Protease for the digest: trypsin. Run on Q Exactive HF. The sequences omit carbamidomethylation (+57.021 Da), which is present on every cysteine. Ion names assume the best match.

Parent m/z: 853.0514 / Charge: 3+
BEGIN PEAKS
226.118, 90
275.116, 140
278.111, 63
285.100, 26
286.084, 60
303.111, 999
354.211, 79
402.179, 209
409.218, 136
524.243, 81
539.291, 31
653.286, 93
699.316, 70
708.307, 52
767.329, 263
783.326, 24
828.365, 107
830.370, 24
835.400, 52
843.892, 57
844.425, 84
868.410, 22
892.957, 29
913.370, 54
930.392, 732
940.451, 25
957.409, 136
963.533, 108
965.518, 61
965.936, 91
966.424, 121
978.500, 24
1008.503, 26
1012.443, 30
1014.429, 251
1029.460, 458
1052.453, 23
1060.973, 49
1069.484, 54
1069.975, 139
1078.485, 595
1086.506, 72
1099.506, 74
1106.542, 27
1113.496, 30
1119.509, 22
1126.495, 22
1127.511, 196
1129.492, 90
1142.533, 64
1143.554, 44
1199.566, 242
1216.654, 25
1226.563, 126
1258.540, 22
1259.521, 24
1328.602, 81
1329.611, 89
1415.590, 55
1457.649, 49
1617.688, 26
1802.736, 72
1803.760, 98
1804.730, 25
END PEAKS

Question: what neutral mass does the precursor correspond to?
The neutral mass is 2556.132 Da, from (m/z − 1.00728) × 3.

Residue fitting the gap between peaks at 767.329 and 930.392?
The residue mass of tyrosine (Y) is 163.063, which matches the gap of 163.063.

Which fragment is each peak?
226.118 int(PQ) | 275.116 a3 | 278.111 int(YN) | 285.100 b3-H2O | 286.084 b3-NH3 | 303.111 b3 | 354.211 int(PQK) | 402.179 b4 | 409.218 y3 | 524.243 y4 | 539.291 int(PQKGQ) | 653.286 y5 | 708.307 b13++ | 767.329 y6 | 913.370 y7-NH3 | 930.392 y7 | 957.409 y16-NH3++ | 965.936 y16++ | 1012.443 y8-NH3 | 1029.460 y8 | 1069.484 y18-H2O++ | 1069.975 y18-NH3++ | 1078.485 y18++ | 1119.509 y19-NH3++ | 1142.533 y9 | 1199.566 y10 | 1328.602 y11 | 1329.611 y11 isotope | 1415.590 b13 | 1457.649 y12 | 1617.688 y13

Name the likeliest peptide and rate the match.
* NGMVPQKGQCEEGLVYNEDSFR	confident, 99%

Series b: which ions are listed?
b3, b4 and b13.

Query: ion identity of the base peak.
The peak at m/z 303.111 belongs to b3, i.e. the first 3 residues (NGM), charge 1+.

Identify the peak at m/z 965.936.
Ion y16++ is the peak at m/z 965.936: the last 16 residues (KGQCEEGLVYNEDSFR), charge 2+.

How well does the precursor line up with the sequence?
theoretical_mz=853.0531; error=-1.9 ppm.